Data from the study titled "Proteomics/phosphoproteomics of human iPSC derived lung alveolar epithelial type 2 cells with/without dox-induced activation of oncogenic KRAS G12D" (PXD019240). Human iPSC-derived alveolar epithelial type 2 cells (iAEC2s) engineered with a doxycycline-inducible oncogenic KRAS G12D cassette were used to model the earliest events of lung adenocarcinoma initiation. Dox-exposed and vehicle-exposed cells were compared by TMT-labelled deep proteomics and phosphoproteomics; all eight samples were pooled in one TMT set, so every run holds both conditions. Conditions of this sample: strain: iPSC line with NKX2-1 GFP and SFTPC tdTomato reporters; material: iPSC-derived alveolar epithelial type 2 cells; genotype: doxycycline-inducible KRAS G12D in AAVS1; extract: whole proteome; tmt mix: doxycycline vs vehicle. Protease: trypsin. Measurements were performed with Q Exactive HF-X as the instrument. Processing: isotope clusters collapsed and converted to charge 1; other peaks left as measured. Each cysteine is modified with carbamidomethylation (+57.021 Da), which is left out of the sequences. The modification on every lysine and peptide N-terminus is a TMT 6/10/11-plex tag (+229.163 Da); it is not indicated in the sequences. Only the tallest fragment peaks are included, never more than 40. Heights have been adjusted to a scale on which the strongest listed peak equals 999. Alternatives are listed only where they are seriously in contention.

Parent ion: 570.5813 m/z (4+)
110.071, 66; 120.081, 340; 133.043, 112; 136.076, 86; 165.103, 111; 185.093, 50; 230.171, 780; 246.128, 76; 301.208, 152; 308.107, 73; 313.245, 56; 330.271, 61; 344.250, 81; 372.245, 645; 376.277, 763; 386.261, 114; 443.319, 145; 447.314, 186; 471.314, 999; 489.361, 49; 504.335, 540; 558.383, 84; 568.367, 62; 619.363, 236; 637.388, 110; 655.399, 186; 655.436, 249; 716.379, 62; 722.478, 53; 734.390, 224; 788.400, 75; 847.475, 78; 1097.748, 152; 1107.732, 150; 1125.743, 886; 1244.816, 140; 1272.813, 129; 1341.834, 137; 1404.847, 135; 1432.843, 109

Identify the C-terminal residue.
K, that is, lysine.

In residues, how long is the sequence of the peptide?
15 residues long.

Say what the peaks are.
{"y1": 376.28, "y2": 447.31, "y3": 504.34, "y4": 619.36, "y5": 734.39, "y6": 847.48, "b1": 301.21, "b2": 372.25, "b3": 471.31, "b4": 568.37, "b5": 655.40, "b7": 1125.74, "b8": 1272.81, "b9": 1432.84, "y5-H2O": 716.38, "b5-H2O": 637.39, "b7-H2O": 1107.73, "a2": 344.25, "a3": 443.32, "a7": 1097.75, "a8": 1244.82, "a9": 1404.85, "internal PS": 185.09, "internal FC": 308.11, "internal SIK": 558.38, "internal PSIK": 655.44, "immonium F": 120.08, "immonium C(cam)": 133.04, "whole tag": 230.17}

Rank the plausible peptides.
AAVPSIKFCLDN[+0.9840]GAK
Confidence: very strong